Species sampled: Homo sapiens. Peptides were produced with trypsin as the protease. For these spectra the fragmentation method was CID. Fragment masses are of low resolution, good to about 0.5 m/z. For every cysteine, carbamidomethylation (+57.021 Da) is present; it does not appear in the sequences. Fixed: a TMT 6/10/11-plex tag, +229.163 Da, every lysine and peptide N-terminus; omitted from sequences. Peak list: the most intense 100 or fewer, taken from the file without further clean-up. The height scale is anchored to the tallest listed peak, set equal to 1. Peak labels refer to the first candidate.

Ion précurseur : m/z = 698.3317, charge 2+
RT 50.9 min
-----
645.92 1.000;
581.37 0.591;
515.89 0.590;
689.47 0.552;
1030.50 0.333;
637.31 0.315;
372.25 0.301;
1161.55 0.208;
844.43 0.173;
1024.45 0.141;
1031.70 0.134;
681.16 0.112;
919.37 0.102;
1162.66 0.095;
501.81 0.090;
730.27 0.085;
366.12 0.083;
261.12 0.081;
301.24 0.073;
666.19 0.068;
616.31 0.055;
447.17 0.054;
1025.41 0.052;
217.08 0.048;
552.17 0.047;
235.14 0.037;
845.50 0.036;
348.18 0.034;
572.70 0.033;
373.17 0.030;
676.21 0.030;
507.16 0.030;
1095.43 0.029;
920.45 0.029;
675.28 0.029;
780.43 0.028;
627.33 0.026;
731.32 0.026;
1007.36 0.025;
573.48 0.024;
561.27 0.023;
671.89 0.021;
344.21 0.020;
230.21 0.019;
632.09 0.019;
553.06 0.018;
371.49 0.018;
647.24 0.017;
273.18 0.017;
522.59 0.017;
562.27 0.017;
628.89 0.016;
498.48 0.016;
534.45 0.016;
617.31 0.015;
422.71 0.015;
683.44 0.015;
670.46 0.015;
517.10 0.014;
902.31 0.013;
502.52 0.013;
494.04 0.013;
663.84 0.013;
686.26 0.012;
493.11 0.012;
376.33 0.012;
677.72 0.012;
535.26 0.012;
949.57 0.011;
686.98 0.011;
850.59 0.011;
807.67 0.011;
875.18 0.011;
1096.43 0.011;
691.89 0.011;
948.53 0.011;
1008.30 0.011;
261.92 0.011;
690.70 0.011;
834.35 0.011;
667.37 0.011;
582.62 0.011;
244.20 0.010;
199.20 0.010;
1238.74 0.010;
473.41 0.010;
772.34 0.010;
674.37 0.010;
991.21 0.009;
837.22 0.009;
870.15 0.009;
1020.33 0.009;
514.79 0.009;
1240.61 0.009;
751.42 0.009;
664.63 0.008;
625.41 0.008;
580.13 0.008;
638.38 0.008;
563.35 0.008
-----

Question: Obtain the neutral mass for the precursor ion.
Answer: 1394.649 Da, where the mass equals 2 times (m/z − 1.00728).

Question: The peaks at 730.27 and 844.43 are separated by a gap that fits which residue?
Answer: The step is 114.16; asparagine (N) has residue mass 114.04 and matches it.

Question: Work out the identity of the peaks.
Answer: 235.14 y2 +ES, 366.12 y3 +M, 552.17 y4 +W, 666.19 y5 +N, 1024.45 y8 +PFN, 1095.43 y9 +A, 301.24 b1 +A, 372.25 b2 +A, 616.31 b4 +PF, 730.27 b5 +N, 844.43 b6 +N, 1030.50 b7 +W, 1161.55 b8 +M, 217.08 y2-H2O, 348.18 y3-H2O, 1007.36 y8-NH3, 344.21 a2, 689.47 precursor-H2O(2+), 373.17 b2 13C, 553.06 y4 13C, 617.31 b4 13C, 667.37 y5 13C, 731.32 b5 13C, 845.50 b6 13C, 1008.30 y8-NH3 13C, 1025.41 y8 13C, 1031.70 b7 13C, 1096.43 y9 13C, 1162.66 b8 13C

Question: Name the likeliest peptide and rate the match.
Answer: AAPFNNWMES
Match confidence: almost certain, 99%